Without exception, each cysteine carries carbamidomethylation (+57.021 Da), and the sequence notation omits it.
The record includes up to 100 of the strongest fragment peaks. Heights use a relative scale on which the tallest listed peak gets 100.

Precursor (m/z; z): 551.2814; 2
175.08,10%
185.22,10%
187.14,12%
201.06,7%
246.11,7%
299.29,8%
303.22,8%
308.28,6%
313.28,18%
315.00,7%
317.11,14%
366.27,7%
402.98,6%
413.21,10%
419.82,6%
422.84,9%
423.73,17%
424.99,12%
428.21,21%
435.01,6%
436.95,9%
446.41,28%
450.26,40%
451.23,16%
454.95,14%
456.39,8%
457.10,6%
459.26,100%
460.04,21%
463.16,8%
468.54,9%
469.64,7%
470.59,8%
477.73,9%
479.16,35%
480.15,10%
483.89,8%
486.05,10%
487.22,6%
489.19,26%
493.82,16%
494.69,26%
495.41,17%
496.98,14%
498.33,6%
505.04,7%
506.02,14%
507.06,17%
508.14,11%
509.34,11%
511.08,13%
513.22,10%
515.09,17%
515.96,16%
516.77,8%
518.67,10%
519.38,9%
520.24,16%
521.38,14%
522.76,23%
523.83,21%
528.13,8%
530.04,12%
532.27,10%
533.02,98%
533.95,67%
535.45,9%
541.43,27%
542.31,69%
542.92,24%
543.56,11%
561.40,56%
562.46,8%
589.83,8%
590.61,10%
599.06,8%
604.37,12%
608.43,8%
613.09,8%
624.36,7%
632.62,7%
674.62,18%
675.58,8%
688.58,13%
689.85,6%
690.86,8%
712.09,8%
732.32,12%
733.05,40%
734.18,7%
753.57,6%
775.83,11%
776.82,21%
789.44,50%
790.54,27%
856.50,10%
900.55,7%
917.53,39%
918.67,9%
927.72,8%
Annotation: y1+ 175.08, b2+ 185.22, y3-H2O+ 299.29, b3+ 313.28, y4+ 446.41, y8++ 459.26, b5+ 541.43, prec-H2O++ 542.31, y5+ 561.40, y5+ 13C 562.46, y7+ 789.44, y7+ 13C 790.54, b8+ 856.50, y8-NH3+ 900.55, y8+ 917.53, y8+ 13C 918.67
Possible peptides:
#1 IAQDLDEAAR	0.99
PTMs: none
Share of listed intensity explained: 29%
Cleavages seen: 6 of 9
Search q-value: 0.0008
Order not fixed by the main ion series: I1-A2, D4-L5, E7-A8

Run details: Digestion of the proteins employed trypsin. MS used: LTQ Orbitrap Elite. MS2 resolution: low (0.5 m/z tolerance).